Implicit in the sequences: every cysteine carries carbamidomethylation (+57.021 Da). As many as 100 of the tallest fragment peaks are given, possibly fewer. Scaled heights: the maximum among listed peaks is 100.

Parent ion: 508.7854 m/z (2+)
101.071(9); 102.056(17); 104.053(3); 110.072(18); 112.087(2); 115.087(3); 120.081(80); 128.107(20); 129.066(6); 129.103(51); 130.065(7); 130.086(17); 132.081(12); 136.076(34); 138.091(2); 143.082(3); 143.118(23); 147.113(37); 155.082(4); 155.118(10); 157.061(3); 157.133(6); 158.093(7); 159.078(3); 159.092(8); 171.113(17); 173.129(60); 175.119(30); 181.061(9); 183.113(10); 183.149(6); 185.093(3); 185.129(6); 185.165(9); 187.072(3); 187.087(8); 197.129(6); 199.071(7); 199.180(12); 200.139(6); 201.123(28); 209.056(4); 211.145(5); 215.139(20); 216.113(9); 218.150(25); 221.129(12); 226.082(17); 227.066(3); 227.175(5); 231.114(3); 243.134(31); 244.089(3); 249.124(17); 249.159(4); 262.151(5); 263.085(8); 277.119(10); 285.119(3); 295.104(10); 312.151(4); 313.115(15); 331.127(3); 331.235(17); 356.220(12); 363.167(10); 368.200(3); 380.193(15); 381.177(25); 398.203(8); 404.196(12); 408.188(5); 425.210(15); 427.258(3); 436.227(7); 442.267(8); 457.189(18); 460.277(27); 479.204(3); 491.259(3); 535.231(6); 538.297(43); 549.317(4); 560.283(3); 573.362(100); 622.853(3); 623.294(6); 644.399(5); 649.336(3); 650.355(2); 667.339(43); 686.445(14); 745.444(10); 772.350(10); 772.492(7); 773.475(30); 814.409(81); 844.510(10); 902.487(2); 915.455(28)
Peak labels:
147.113  y1 +K
218.150  y2 +A
331.235  y3 +L
460.277  y4 +E
573.362  y5 +L
686.445  y6 +I
773.475  y7 +S
331.127  b3 +ENS
129.103  y1-H2O
130.086  y1-NH3
200.139  y2-H2O
201.123  y2-NH3
442.267  y4-H2O
226.082  b2-H2O
227.066  b2-NH3
313.115  b3-H2O
102.056  a1
356.220  internal-ILE
427.258  internal-LELA
Interpretation: ENSILELAK
Probability correct: 99%
Chemical formula: C44H77N11O16; Monoisotopic mass: 1015.5550 Da; Mass error: +1.2 ppm; Explained intensity: 30%; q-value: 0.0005; Protein match: Cell differentiation protein, putative (Tb04.5D20.500, Q57UT4); Protein positions: 47-55; Organism: Trypanosoma brucei; Neutral mass: 1015.556 Da; Residues whose order the peaks leave open: E1-N2

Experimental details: Sampled organism(s): Trypanosoma brucei. The sample: material: cells; time: bloodstream form. The protein sample was treated with trypsin for digestion. Measured on Q Exactive. Charge deconvolution was applied to those fragments whose charge was readable.